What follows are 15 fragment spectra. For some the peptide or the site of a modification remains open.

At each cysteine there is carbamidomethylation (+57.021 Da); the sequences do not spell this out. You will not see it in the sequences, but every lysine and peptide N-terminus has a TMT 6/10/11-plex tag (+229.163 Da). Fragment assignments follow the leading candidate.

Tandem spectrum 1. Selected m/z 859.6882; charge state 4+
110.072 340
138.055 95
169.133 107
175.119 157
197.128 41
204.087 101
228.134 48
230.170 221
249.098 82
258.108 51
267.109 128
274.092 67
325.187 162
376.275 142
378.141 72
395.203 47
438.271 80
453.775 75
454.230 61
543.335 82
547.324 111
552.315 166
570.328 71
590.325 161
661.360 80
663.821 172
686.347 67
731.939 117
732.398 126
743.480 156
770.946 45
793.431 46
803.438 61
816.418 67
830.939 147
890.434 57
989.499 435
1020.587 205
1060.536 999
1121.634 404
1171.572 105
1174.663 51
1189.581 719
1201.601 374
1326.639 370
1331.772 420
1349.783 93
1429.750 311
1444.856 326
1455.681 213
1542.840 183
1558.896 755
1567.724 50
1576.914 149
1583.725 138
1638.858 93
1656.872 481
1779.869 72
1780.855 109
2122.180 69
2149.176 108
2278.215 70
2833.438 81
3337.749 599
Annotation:
| m/z | ion |
|---|---|
| 175.119 | y1 |
| 590.325 | y6 |
| 661.360 | y7 |
| 732.398 | y8 |
| 803.438 | y9 |
| 989.499 | y11 |
| 1060.536 | y12 |
| 1189.581 | y13 |
| 1326.639 | y14 |
| 663.821 | y14^2+ |
| 1455.681 | y15 |
| 1779.869 | y18 |
| 890.434 | y18^2+ |
| 1429.750 | b8 |
| 1542.840 | b9 |
| 1656.872 | b10 |
| 816.418 | b17^3+ |
| 1171.572 | y13-18 |
| 743.480 | b3-98 |
| 453.775 | b4-98^2+ |
| 1020.587 | b5-98 |
| 1121.634 | b6-98 |
| 1201.601 | b6-18 |
| 1331.772 | b8-98 |
| 1444.856 | b9-98 |
| 1558.896 | b10-98 |
| 1638.858 | b10-18 |
| 2149.176 | b15-98 |
| 2278.215 | b16-98 |
| 169.133 | PV-28 internal |
| 197.128 | PV internal |
| 228.134 | LN internal |
| 249.098 | EH-18 internal |
| 258.108 | QE internal |
| 267.109 | EH internal |
| 325.187 | LNP internal |
| 438.271 | PLLN internal |
| 454.230 | PVQE internal |
| 110.072 | imm. H |
| 230.170 | tag ion |
Plausible peptides: {"S(+79.97)KSYNTPLLNPVQEHEAEGAAAGGTSIR": "tentative", "SKS(+79.97)YNTPLLNPVQEHEAEGAAAGGTSIR": "tentative"}
Source protein: Proline-rich protein 5 (PRR5, P85299)

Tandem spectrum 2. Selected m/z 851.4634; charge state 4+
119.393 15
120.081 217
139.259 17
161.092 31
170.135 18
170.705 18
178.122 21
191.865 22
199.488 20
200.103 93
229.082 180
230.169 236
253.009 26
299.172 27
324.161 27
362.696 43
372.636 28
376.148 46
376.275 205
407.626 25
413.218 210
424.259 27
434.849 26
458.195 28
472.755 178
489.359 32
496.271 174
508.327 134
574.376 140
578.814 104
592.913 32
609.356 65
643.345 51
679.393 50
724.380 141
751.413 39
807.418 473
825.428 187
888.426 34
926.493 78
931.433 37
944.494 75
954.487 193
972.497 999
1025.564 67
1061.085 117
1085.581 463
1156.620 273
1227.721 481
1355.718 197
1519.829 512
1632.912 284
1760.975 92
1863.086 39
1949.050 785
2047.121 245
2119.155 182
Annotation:
| m/z | ion |
|---|---|
| 376.275 | y1 |
| 489.359 | y2 |
| 508.327 | y6^2+ |
| 1227.721 | y8 |
| 1519.829 | y10 |
| 1632.912 | y11 |
| 1760.975 | y12 |
| 1949.050 | y14 |
| 2119.155 | y16 |
| 496.271 | b2 |
| 609.356 | b3 |
| 724.380 | b4 |
| 362.696 | b4^2+ |
| 825.428 | b5 |
| 413.218 | b5^2+ |
| 972.497 | b6 |
| 1085.581 | b7 |
| 1156.620 | b8 |
| 578.814 | b8^2+ |
| 1355.718 | b10 |
| 751.413 | y10-18^2+ |
| 807.418 | b5-18 |
| 954.487 | b6-18 |
| 200.103 | AQ internal |
| 299.172 | QAV internal |
| 120.081 | imm. F |
| 230.169 | tag ion |
Plausible peptides: {"HELDTFLAQAVSTQLYEPDRLQELK": "firm"}
PTMs: only the fixed ones
Calculated monoisotopic mass: 3401.8237 Da
Source protein: Constitutive coactivator of PPAR-gamma-like protein 2 (FAM120C, Q9NX05)

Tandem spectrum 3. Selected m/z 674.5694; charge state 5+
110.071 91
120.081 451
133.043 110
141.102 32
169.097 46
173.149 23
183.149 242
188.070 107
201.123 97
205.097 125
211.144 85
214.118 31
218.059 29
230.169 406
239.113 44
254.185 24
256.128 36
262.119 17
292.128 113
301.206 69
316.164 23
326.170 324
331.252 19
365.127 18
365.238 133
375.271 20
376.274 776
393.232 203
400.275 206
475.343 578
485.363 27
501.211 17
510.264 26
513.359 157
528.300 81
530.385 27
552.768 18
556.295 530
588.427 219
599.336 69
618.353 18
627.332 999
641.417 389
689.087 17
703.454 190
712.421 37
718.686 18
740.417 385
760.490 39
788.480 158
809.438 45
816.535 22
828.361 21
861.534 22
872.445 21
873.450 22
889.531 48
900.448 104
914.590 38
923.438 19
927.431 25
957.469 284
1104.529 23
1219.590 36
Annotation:
| m/z | ion |
|---|---|
| 376.274 | y1 |
| 475.343 | y2 |
| 588.427 | y3 |
| 703.454 | y4 |
| 816.535 | y5 |
| 393.232 | b1 |
| 556.295 | b2 |
| 627.332 | b3 |
| 740.417 | b4 |
| 900.448 | b5 |
| 957.469 | b6 |
| 1104.529 | b7 |
| 365.238 | a1 |
| 528.300 | a2 |
| 599.336 | a3 |
| 712.421 | a4 |
| 183.149 | PL-28 internal |
| 201.123 | LS internal |
| 205.097 | GF internal |
| 211.144 | PL internal |
| 214.118 | GGV internal |
| 218.059 | CG internal |
| 239.113 | TH internal |
| 262.119 | GFG internal |
| 326.170 | PLD internal |
| 365.127 | CGF internal |
| 110.071 | imm. H |
| 120.081 | imm. F |
| 133.043 | imm. C(cam) |
| 230.169 | tag ion |
Plausible peptides: {"YYALCGFGGVLSCGLTHTAVVPLDLVK": "good"}
PTMs: only the fixed ones
Calculated monoisotopic mass: 3367.8078 Da
Source protein: Isoform B of Solute carrier family 25 member 3 (SLC25A3, Q00325-2)

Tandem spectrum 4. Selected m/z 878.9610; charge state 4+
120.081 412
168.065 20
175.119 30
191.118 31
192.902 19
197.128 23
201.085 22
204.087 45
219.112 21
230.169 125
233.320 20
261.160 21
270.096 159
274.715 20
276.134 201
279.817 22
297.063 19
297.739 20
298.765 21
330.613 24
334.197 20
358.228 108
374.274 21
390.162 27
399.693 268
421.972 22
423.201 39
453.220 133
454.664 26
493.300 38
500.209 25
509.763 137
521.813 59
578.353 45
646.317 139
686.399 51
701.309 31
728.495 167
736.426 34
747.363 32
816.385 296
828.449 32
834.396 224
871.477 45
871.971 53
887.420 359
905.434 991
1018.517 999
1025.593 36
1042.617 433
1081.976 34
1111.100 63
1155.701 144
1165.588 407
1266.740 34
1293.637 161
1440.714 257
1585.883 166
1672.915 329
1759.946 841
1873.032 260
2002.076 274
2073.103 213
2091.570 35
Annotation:
| m/z | ion |
|---|---|
| 175.119 | y1 |
| 728.495 | y4 |
| 493.300 | y7^2+ |
| 1042.617 | y8 |
| 521.813 | y8^2+ |
| 1155.701 | y9 |
| 578.353 | y9^2+ |
| 736.426 | y12^2+ |
| 1585.883 | y13 |
| 1672.915 | y14 |
| 1759.946 | y15 |
| 1873.032 | y16 |
| 2002.076 | y17 |
| 2073.103 | y18 |
| 358.228 | b1 |
| 646.317 | b3 |
| 747.363 | b4 |
| 834.396 | b5 |
| 905.434 | b6 |
| 1018.517 | b7 |
| 1165.588 | b8 |
| 1293.637 | b9 |
| 1440.714 | b10 |
| 1025.593 | y8-17 |
| 1266.740 | y10-17 |
| 828.449 | y14-17^2+ |
| 871.477 | y15-18^2+ |
| 871.971 | y15-17^2+ |
| 816.385 | b5-18 |
| 887.420 | b6-18 |
| 191.118 | FA-28 internal |
| 197.128 | PV internal |
| 201.085 | AE internal |
| 219.112 | FA internal |
| 261.160 | LF internal |
| 276.134 | FQ internal |
| 390.162 | SSNT internal |
| 423.201 | FQF internal |
| 120.081 | imm. F |
| 230.169 | tag ion |
Plausible peptides: {"QCQTSALFQFAEISSNTSQLGGAEPVKR": "firm"}
PTMs: only the fixed ones
Calculated monoisotopic mass: 3511.8135 Da
Source protein: HMG box transcription factor BBX (BBX, Q8WY36)

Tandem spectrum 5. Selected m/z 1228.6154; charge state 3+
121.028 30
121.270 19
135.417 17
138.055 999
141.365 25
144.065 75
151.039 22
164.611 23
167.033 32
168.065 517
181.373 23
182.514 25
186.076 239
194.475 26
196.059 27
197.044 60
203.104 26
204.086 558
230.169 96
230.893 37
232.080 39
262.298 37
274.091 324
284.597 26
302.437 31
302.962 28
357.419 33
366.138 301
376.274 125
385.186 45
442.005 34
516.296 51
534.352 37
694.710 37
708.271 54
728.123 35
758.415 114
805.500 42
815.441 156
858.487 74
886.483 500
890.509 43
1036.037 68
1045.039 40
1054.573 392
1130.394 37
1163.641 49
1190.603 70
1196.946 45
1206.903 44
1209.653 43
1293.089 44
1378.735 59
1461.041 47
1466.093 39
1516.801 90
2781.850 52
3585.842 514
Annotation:
| m/z | ion |
|---|---|
| 376.274 | y1 |
| 890.509 | y7 |
| 1163.641 | y10 |
| 1378.735 | y13 |
| 516.296 | b3 |
| 758.415 | b5 |
| 815.441 | b6 |
| 886.483 | b7 |
| 1054.573 | b9 |
| 1516.801 | b15-98 |
| 858.487 | a7 |
| 230.169 | tag ion |
Plausible peptides: {"TGQLEGAPAPGPAAS(+79.97)PQTLDHSGATATGGASELK": "fair", "TGQLEGAPAPGPAASPQT(+79.97)LDHSGATATGGASELK": "speculative"}
Source protein: Hepatocyte nuclear factor 3-alpha (FOXA1, P55317)

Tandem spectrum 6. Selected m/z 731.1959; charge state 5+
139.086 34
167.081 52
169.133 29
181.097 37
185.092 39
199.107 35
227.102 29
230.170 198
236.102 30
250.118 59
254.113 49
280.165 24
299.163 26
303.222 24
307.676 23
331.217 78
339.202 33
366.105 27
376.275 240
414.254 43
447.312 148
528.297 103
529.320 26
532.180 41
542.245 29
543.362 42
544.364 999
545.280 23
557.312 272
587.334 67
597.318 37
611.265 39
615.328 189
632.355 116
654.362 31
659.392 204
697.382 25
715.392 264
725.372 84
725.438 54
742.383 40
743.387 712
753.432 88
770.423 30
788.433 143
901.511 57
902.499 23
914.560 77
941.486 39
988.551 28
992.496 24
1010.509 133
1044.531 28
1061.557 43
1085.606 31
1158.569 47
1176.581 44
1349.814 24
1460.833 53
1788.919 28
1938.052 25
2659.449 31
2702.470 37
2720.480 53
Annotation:
| m/z | ion |
|---|---|
| 914.560 | y6 |
| 331.217 | b1 |
| 557.312 | b3 |
| 654.362 | b4 |
| 753.432 | b5 |
| 1349.814 | y10-98 |
| 715.392 | y10-18^2+ |
| 1938.052 | y16-98 |
| 2702.470 | y23-98 |
| 303.222 | a1 |
| 529.320 | a3 |
| 725.438 | a5 |
| 230.170 | tag ion |
Plausible peptides: {"TPEPVVPTAPELRPSTSTDRPVT(+79.97)PKPTSR": "tentative", "TPEPVVPTAPELRPS(+79.97)TSTDRPVTPKPTSR": "speculative", "TPEPVVPTAPELRPSTS(+79.97)TDRPVTPKPTSR": "speculative", "TPEPVVPTAPELRPST(+79.97)STDRPVTPKPTSR": "speculative"}

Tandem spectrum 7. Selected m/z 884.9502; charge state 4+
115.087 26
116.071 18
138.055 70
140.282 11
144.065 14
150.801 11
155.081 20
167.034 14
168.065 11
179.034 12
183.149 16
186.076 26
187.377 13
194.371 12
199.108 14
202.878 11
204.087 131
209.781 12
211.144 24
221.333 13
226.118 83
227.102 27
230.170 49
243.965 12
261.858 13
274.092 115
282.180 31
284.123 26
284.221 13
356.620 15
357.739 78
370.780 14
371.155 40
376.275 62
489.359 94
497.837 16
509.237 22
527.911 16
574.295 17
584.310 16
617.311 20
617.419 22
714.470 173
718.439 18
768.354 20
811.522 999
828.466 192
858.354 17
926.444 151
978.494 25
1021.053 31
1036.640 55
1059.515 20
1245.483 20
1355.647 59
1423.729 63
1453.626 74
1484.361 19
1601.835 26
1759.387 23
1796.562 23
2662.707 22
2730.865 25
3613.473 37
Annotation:
| m/z | ion |
|---|---|
| 376.275 | y1 |
| 489.359 | y2 |
| 617.419 | y3 |
| 714.470 | y4 |
| 357.739 | y4^2+ |
| 811.522 | y5 |
| 1036.640 | y7 |
| 926.444 | b6 |
| 1453.626 | b11 |
| 828.466 | b6-98 |
| 1355.647 | b11-98 |
| 155.081 | GP internal |
| 183.149 | PL-28 internal |
| 199.108 | PE-28 internal |
| 211.144 | PL internal |
| 226.118 | PQ internal |
| 227.102 | PE internal |
| 282.180 | PLA internal |
| 284.123 | GPE internal |
| 371.155 | GPES internal |
| 509.237 | PGEPQ internal |
| 230.170 | tag ion |
Plausible peptides: {"LSLTS(+79.97)DPEEGDPLALGPESPGEPQPPQLK": "tentative", "LSLT(+79.97)SDPEEGDPLALGPESPGEPQPPQLK": "speculative", "LS(+79.97)LTSDPEEGDPLALGPESPGEPQPPQLK": "speculative"}
Source protein: FK506-binding protein 15 (FKBP15, Q5T1M5)

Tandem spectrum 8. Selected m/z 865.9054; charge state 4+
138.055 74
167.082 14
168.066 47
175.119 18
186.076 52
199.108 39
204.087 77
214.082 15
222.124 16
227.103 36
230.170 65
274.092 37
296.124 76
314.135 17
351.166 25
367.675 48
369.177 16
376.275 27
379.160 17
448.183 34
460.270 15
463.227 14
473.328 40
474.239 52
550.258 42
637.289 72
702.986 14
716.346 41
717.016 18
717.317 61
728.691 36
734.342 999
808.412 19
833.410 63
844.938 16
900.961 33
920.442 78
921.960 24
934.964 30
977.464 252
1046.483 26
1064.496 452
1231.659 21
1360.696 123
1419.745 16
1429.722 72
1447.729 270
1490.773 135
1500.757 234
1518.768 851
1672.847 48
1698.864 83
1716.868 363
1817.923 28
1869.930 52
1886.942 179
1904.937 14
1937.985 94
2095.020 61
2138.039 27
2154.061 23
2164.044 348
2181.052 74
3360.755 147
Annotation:
| m/z | ion |
|---|---|
| 175.119 | y1 |
| 463.227 | y5 |
| 550.258 | y6 |
| 637.289 | y7 |
| 734.342 | y8 |
| 367.675 | y8^2+ |
| 833.410 | y9 |
| 920.442 | y10 |
| 977.464 | y11 |
| 1064.496 | y12 |
| 474.239 | b2 |
| 1231.659 | b7 |
| 1360.696 | b8 |
| 1447.729 | b9 |
| 1518.768 | b10 |
| 808.412 | b11^2+ |
| 1716.868 | b12 |
| 1817.923 | b13 |
| 717.317 | y8-17 |
| 1046.483 | y12-18 |
| 1429.722 | b9-18 |
| 1500.757 | b10-18 |
| 1698.864 | b12-18 |
| 1886.942 | b14-98 |
| 1419.745 | a9 |
| 1490.773 | a10 |
| 199.108 | PT internal |
| 227.103 | PE internal |
| 296.124 | PSE-18 internal |
| 314.135 | PSE internal |
| 230.170 | tag ion |
Plausible peptides: {"EDKSPSEESAPTTS(+79.97)PESVSGSVPSSGSSGR": "tentative", "EDKSPSEESAPTTSPES(+79.97)VSGSVPSSGSSGR": "tentative"}
Source protein: UV excision repair protein RAD23 homolog A (RAD23A, P54725)

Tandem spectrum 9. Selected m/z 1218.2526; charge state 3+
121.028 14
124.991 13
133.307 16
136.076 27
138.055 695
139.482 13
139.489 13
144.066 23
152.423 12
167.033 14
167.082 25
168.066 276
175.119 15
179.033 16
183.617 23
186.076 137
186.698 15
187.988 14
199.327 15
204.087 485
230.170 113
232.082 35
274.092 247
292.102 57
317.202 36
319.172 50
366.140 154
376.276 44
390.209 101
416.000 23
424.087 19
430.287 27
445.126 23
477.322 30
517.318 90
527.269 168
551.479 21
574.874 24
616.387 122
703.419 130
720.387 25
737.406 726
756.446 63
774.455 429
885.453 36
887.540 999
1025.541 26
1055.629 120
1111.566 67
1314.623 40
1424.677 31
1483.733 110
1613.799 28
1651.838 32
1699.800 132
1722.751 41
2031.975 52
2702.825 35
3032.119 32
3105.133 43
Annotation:
| m/z | ion |
|---|---|
| 175.119 | y1 |
| 319.172 | y3 |
| 390.209 | y4 |
| 527.269 | y5 |
| 737.406 | y7 |
| 1111.566 | y10 |
| 1483.733 | y14 |
| 1699.800 | y16 |
| 317.202 | b1 |
| 430.287 | b2 |
| 517.318 | b3 |
| 616.387 | b4 |
| 703.419 | b5 |
| 774.455 | b6 |
| 887.540 | b7 |
| 1055.629 | b9 |
| 1424.677 | b12 |
| 756.446 | b6-18 |
| 230.170 | tag ion |
Plausible peptides: {"SISVSALPASDS(+79.97)PTPSFSEGLSDTCIPLHASGR": "fair", "SISVSALPAS(+79.97)DSPTPSFSEGLSDTCIPLHASGR": "speculative", "SISVSALPASDSPT(+79.97)PSFSEGLSDTCIPLHASGR": "speculative"}
Source protein: Kinase suppressor of Ras 1 (KSR1, Q8IVT5)

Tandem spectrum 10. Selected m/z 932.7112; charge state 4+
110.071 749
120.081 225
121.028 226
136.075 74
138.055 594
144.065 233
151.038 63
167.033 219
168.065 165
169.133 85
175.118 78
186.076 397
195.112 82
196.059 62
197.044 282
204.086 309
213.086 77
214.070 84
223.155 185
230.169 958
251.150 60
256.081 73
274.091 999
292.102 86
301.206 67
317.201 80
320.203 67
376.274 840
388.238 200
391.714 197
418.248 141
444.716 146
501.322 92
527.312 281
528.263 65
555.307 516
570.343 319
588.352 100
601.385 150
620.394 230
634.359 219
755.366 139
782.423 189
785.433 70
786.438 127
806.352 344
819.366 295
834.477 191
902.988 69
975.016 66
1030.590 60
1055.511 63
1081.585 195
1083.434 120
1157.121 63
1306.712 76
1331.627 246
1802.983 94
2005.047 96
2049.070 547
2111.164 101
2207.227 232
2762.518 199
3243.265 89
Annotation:
| m/z | ion |
|---|---|
| 376.274 | y1 |
| 620.394 | y3 |
| 1306.712 | y10 |
| 2049.070 | y17 |
| 1081.585 | y18^2+ |
| 301.206 | b1 |
| 388.238 | b2 |
| 501.322 | b3 |
| 570.343 | b4-98 |
| 782.423 | b6-98 |
| 1055.511 | b9-98 |
| 1331.627 | b11-98 |
| 110.071 | imm. H |
| 120.081 | imm. F |
| 230.169 | tag ion |
Plausible peptides: {"ASLS(+79.97)PDASDFEHITAETPSRPLSSTSNPFK": "good"}
PTMs: phosphorylation on S4
Calculated monoisotopic mass: 3726.8184 Da
Source protein: Cytospin-B (SPECC1, Q5M775)

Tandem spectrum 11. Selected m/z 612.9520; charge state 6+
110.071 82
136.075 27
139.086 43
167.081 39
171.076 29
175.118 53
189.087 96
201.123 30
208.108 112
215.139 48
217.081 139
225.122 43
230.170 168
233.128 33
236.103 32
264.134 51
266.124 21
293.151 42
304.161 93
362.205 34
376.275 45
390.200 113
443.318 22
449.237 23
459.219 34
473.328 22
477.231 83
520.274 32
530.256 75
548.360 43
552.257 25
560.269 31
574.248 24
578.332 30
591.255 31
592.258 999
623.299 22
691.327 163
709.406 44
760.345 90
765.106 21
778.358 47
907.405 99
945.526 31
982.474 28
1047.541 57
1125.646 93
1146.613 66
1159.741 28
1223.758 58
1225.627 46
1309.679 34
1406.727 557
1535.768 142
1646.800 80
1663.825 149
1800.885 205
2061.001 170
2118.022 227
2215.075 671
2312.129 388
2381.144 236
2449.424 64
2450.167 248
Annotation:
| m/z | ion |
|---|---|
| 175.118 | y1 |
| 304.161 | y2 |
| 530.256 | y4 |
| 1047.541 | y6 |
| 1146.613 | y7 |
| 1309.679 | y8 |
| 1406.727 | y9 |
| 1535.768 | y10 |
| 1663.825 | y11 |
| 1800.885 | y12 |
| 982.474 | y13^2+ |
| 2061.001 | y14 |
| 2118.022 | y15 |
| 2215.075 | y16 |
| 2312.129 | y17 |
| 390.200 | b1 |
| 477.231 | b2 |
| 592.258 | b3 |
| 691.327 | b4 |
| 778.358 | b5 |
| 907.405 | b6 |
| 1646.800 | y11-17 |
| 2381.144 | y18-98 |
| 459.219 | b2-18 |
| 574.248 | b3-18 |
| 760.345 | b5-18 |
| 362.205 | a1 |
| 449.237 | a2 |
| 189.087 | SE-28 internal |
| 201.123 | LS internal |
| 217.081 | SE internal |
| 266.124 | HQ internal |
| 552.257 | PGPYH internal |
| 110.071 | imm. H |
| 136.075 | imm. Y |
| 230.170 | tag ion |
Plausible peptides: {"CSDVSELSSS(+79.97)PPGPYHQEPYVCKPEER": "fair", "CSDVSELS(+79.97)SSPPGPYHQEPYVCKPEER": "speculative", "CSDVSELSS(+79.97)SPPGPYHQEPYVCKPEER": "speculative"}
Source protein: 5'-AMP-activated protein kinase subunit beta-1 (PRKAB1, Q9Y478)

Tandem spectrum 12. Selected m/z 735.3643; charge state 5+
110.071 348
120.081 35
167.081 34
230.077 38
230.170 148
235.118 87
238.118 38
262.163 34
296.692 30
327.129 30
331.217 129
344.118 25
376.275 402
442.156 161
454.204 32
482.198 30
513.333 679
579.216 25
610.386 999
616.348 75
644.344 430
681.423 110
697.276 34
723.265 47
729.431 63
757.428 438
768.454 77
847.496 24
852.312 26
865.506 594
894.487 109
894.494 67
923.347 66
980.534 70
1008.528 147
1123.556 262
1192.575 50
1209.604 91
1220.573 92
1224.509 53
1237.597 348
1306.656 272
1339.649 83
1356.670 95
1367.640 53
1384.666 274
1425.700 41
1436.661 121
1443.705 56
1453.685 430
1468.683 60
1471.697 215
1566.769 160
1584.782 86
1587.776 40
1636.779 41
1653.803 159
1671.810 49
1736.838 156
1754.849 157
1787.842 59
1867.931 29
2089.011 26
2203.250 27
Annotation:
| m/z | ion |
|---|---|
| 376.275 | y1 |
| 513.333 | y2 |
| 610.386 | y3 |
| 681.423 | y4 |
| 768.454 | y5 |
| 865.506 | y6 |
| 980.534 | y7 |
| 1209.604 | y9 |
| 1306.656 | y10 |
| 1443.705 | y11 |
| 1587.776 | y13 |
| 1787.842 | y15 |
| 2089.011 | y18 |
| 331.217 | b1 |
| 644.344 | b4 |
| 757.428 | b5 |
| 894.487 | b6 |
| 1008.528 | b7 |
| 1123.556 | b8 |
| 1237.597 | b9 |
| 1384.666 | b10 |
| 1471.697 | b11 |
| 1584.782 | b12 |
| 1671.810 | b13 |
| 847.496 | y6-18 |
| 1192.575 | y9-17 |
| 1425.700 | y11-18 |
| 1220.573 | b9-17 |
| 1367.640 | b10-17 |
| 1453.685 | b11-18 |
| 1566.769 | b12-18 |
| 1653.803 | b13-18 |
| 1754.849 | b14-18 |
| 1867.931 | b15-18 |
| 616.348 | a4 |
| 729.431 | a5 |
| 1356.670 | a10 |
| 230.077 | ND internal |
| 235.118 | HP internal |
| 327.129 | PND internal |
| 344.118 | NDN internal |
| 442.156 | PNDD internal |
| 110.071 | imm. H |
| 120.081 | imm. F |
| 230.170 | tag ion |
Plausible peptides: {"TPSELHNDNFSLSTIAEGSHPNDDPSAPHK": "firm"}
PTMs: only the fixed ones
Calculated monoisotopic mass: 3671.7858 Da

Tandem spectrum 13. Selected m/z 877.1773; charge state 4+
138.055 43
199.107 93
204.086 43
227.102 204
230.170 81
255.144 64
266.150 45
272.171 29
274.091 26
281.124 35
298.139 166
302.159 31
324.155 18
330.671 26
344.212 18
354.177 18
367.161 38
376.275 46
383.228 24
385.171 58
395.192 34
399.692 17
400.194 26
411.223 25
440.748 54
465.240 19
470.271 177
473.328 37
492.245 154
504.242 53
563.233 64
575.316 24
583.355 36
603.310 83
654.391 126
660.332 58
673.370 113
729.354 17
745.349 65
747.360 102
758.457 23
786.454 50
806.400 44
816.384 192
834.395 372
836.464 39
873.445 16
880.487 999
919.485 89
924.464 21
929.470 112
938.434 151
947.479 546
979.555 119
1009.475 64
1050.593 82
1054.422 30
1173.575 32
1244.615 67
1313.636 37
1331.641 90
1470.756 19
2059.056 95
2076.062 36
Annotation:
| m/z | ion |
|---|---|
| 272.171 | y2 |
| 470.271 | y4 |
| 583.355 | y5 |
| 654.391 | y6 |
| 880.487 | y8 |
| 440.748 | y8^2+ |
| 979.555 | y9 |
| 1050.593 | y10 |
| 344.212 | b1 |
| 504.242 | b2 |
| 603.310 | b3 |
| 660.332 | b4 |
| 747.360 | b5 |
| 834.395 | b6 |
| 947.479 | b7 |
| 1173.575 | b9 |
| 1244.615 | b10 |
| 1331.641 | b11 |
| 255.144 | y2-17 |
| 729.354 | b5-18 |
| 816.384 | b6-18 |
| 929.470 | b7-18 |
| 1313.636 | b11-18 |
| 575.316 | a3 |
| 806.400 | a6 |
| 919.485 | a7 |
| 199.107 | PT internal |
| 227.102 | PE internal |
| 266.150 | PPA internal |
| 298.139 | PEA internal |
| 324.155 | PEP internal |
| 354.177 | PNAA internal |
| 383.228 | AIPT internal |
| 385.171 | PEAS internal |
| 395.192 | PAPE internal |
| 411.223 | LPEA internal |
| 492.245 | PPAPE internal |
| 230.170 | tag ion |
Plausible peptides: {"NCVGSSLPEASPPAPEPSS(+79.97)PNAAVPEAIPTPR": "fair", "NCVGSSLPEASPPAPEPS(+79.97)SPNAAVPEAIPTPR": "speculative"}
Source protein: SCAN domain-containing protein 1 (SCAND1, P57086)

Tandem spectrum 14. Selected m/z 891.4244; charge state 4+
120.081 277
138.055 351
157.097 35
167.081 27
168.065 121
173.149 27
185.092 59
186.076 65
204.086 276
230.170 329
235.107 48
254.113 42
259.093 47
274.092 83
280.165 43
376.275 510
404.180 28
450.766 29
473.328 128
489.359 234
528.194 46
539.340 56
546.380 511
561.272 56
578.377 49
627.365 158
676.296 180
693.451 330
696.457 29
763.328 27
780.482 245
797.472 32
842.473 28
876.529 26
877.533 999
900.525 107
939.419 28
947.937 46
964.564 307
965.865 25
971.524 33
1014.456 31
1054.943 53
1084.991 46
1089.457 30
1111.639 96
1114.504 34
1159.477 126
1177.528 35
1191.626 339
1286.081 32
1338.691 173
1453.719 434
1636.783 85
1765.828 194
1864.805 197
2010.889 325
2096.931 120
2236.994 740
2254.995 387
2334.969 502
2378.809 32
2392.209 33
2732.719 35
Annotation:
| m/z | ion |
|---|---|
| 376.275 | y1 |
| 489.359 | y2 |
| 546.380 | y3 |
| 693.451 | y4 |
| 780.482 | y5 |
| 877.533 | y6 |
| 964.564 | y7 |
| 1111.639 | y8 |
| 561.272 | b3 |
| 676.296 | b4 |
| 763.328 | b5 |
| 1191.626 | b7 |
| 1338.691 | b8 |
| 1453.719 | b9 |
| 1636.783 | b11-98 |
| 1765.828 | b12-98 |
| 947.937 | b13-98^2+ |
| 2096.931 | b15-98 |
| 2254.995 | b17-98 |
| 2334.969 | b17-18 |
| 1177.528 | b18-98^2+ |
| 157.097 | SP-28 internal |
| 167.081 | SP-18 internal |
| 185.092 | SP internal |
| 235.107 | FS internal |
| 259.093 | EE internal |
| 120.081 | imm. F |
| 230.170 | tag ion |
Plausible peptides: {"SEDDSAKFDS(+79.97)NEEDSASVFSPSFGLK": "fair", "SEDDSAKFDSNEEDS(+79.97)ASVFSPSFGLK": "speculative", "SEDDSAKFDSNEEDSAS(+79.97)VFSPSFGLK": "speculative"}
Source protein: DNA topoisomerase 2-beta (TOP2B, Q02880)

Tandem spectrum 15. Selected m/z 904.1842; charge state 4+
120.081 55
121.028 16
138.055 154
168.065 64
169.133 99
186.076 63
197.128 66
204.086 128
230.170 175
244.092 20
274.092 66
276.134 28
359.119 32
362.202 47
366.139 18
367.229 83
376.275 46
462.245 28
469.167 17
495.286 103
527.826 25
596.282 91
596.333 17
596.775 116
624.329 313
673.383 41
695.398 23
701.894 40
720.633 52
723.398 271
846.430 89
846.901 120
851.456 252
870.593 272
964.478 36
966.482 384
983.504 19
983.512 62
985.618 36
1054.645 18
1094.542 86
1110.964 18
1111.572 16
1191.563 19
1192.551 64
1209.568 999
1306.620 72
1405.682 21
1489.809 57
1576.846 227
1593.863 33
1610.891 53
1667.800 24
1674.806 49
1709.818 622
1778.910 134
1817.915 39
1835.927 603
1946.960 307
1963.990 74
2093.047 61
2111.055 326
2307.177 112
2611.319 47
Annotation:
| m/z | ion |
|---|---|
| 376.275 | y1 |
| 870.593 | y3 |
| 985.618 | y4 |
| 367.229 | b1 |
| 495.286 | b2 |
| 624.329 | b3 |
| 723.398 | b4 |
| 362.202 | b4^2+ |
| 851.456 | b5 |
| 966.482 | b6 |
| 1094.542 | b7 |
| 1209.568 | b8 |
| 1306.620 | b9 |
| 1405.682 | b10 |
| 1054.645 | y5-98 |
| 527.826 | y5-98^2+ |
| 673.383 | y7-98^2+ |
| 701.894 | y8-98^2+ |
| 1489.809 | y9-98 |
| 1576.846 | y10-98 |
| 1778.910 | y12-98 |
| 1835.927 | y13-98 |
| 1963.990 | y14-98 |
| 2111.055 | y15-98 |
| 2307.177 | y17-98 |
| 1191.563 | b8-18 |
| 1192.551 | b8-17 |
| 596.282 | b8-18^2+ |
| 596.775 | b8-17^2+ |
| 596.333 | a3 |
| 695.398 | a4 |
| 169.133 | PV-28 internal |
| 197.128 | PV internal |
| 244.092 | QD internal |
| 276.134 | FQ internal |
| 359.119 | DQD internal |
| 120.081 | imm. F |
| 230.170 | tag ion |
Plausible peptides: {"HQEVQDQDPVFQGSDSSGYQS(+79.97)DHKK": "firm"}
PTMs: phosphorylation on S21
Calculated monoisotopic mass: 3612.7091 Da
Source protein: DNA-directed RNA polymerase I subunit RPA43 (POLR1F, Q3B726)

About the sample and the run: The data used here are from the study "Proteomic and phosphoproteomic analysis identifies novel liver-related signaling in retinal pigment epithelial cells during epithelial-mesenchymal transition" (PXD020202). In terms of species, the sample is from Homo sapiens. The proteins had been digested by trypsin. These spectra were measured on Q Exactive. Processing: isotope clusters collapsed and converted to charge 1; other peaks left as measured.